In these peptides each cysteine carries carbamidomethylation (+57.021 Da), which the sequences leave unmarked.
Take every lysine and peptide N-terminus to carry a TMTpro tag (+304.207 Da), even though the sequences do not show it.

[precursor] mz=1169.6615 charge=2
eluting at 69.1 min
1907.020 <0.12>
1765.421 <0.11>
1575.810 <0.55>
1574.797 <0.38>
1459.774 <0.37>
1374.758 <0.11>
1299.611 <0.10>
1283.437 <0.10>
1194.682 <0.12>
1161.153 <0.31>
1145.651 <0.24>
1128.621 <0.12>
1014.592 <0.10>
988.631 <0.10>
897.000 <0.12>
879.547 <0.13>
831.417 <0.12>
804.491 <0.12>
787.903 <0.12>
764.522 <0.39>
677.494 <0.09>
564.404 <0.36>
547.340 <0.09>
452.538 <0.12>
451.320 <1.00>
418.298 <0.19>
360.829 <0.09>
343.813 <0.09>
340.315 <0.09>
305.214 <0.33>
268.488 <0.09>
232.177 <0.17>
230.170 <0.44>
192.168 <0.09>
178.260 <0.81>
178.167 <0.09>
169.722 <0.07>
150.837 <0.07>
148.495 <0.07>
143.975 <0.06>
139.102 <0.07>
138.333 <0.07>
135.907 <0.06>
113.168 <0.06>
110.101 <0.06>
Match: IERELAEAQDDSILK
Posterior probability: 0.99
Runners-up: none
PTMs: only the fixed ones
Bonds covered: 8 of 14
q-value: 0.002
Organism: Mus musculus
Observed mass: 2337.308 Da
What each peak is: 305.214 cleaved tag, 418.298 b1, 451.320 y1, 547.340 b2, 564.404 y2, 677.494 y3, 764.522 y4, 787.903 b11(2+), 831.417 b12(2+), 879.547 y5, 1128.621 b7-NH3, 1145.651 b7, 1161.153 prec-NH3(2+), 1459.774 b10, 1574.797 b11, 1575.810 b11 13C

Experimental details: Organism: Mus musculus. Recorded for this sample: material: heart. The sample was digested using trypsin. Data were collected with HCD fragmentation on Orbitrap Fusion Lumos.